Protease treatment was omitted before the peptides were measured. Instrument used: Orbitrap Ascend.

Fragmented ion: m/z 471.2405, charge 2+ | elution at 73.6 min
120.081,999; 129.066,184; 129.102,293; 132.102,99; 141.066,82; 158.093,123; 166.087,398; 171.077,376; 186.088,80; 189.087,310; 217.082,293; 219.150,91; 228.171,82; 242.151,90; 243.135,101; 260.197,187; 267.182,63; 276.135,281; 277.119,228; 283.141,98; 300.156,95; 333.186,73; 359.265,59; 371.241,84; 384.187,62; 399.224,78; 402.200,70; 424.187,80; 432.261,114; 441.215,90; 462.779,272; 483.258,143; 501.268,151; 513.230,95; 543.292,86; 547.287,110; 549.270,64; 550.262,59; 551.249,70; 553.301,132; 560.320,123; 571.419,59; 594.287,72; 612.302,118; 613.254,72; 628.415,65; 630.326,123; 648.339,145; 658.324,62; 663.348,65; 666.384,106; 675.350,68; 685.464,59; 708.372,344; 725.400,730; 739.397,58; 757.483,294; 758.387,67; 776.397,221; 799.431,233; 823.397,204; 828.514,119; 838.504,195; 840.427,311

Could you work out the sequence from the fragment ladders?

Precursor m/z 471.2405 at 2+ works out to 940.466 Da neutral mass.

The y-ion series, read from the C-terminus, with a start of 19.018 (water plus a proton):
y1 166.087: +147.069 = F
y3 441.215: +275.128 = possibly F + Q, or K + M(+15.99)
y? 725.400: +284.185 = possibly K + R
y? 840.427: +115.027 = D
From the end of the y ladder to the whole peptide (MH+): 101.05 = T

With a proton (1.007) as the starting point, the b ladder from the N-terminus reads:
b2 217.082: +216.075 = possibly C + L/I, or D + T, or E + S
b4 402.200: +185.118 = possibly G + K
b5 501.268: +99.068 = V
b6 648.339: +147.071 = F
b7 776.397: +128.058 = Q
The whole peptide (MH+ - H2O) lies 147.07 above the last b ion, matching F

Together the steps give TD[gap 185.118]VFQF, with each open stretch written as its mass.

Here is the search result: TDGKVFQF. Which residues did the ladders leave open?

The gap of 185.118 is GK, calculated 185.116.
The peptide's calculated mass is 940.465 Da.

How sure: almost certain, 99%
Assigned peaks: immonium F = 120.081, y1 = 166.087, a2 = 189.087, b2 = 217.082, int. KV = 228.171, y2-18 = 276.135, y2-17 = 277.119, b4-18 = 384.187, b4 = 402.200, y3-17 = 424.187, int. GKVF = 432.261, y3 = 441.215, b5-18 = 483.258, b5 = 501.268, b6-18 = 630.326, b6 = 648.339, y6-17 = 708.372, y6 = 725.400, b7-18 = 758.387, b7 = 776.397, y7-17 = 823.397, y7 = 840.427